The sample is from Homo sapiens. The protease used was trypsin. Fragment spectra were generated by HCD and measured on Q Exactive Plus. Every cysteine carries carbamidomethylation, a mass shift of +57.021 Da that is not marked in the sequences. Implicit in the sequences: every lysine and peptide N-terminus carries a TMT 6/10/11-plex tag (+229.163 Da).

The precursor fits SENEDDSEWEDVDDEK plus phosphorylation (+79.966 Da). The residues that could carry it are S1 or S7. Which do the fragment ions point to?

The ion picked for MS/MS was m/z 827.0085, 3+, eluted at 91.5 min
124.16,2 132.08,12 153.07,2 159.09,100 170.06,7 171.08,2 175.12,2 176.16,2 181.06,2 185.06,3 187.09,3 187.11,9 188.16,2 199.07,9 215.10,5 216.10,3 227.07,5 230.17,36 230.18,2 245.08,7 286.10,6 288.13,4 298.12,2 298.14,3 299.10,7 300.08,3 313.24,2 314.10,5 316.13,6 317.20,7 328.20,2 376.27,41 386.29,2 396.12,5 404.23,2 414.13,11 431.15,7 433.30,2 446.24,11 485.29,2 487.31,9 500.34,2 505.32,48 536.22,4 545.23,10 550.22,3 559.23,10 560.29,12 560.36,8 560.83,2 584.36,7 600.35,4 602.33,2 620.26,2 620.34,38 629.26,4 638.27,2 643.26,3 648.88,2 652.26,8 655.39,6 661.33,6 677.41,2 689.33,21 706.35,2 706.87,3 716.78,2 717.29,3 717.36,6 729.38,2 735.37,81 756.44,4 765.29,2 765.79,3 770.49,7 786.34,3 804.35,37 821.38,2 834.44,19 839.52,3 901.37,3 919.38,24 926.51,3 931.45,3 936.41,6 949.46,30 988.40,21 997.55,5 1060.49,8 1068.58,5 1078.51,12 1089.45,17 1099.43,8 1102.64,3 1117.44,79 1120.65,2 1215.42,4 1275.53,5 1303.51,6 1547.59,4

b4 at 689.33, b5 at 804.35 and b6 at 919.38 will fit S7 but will not fit S1. The location is S7: SENEDDS(ph)EWEDVDDEK.

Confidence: 0.99
Fragment assignments: 159.09 is Imm-W, 187.11 is int. DV-CO, 215.10 is int. DV, 227.07 is int. ED-H2O, 230.17 is intact tag, 245.08 is int. ED, 288.13 is int. EW-CO, 298.12 is int. EW-H2O, 316.13 is int. EW, 317.20 is b1, 376.27 is y1, 431.15 is int. WED, 446.24 is b2, 487.31 is y2-H2O, 505.32 is y2, 560.29 is b3, 602.33 is y3-H2O, 620.34 is y3, 661.33 is a4, 689.33 is b4, 717.36 is y4-H2O, 735.37 is y4, 786.34 is b5-H2O, 804.35 is b5, 834.44 is y5, 901.37 is b6-H2O, 919.38 is b6, 931.45 is y6-H2O, 949.46 is y6, 988.40 is b7-H3PO4, 1060.49 is y7-H2O, 1078.51 is y7, 1117.44 is b8-H3PO4, 1215.42 is b8, 1303.51 is b9-H3PO4, 1547.59 is b11-H3PO4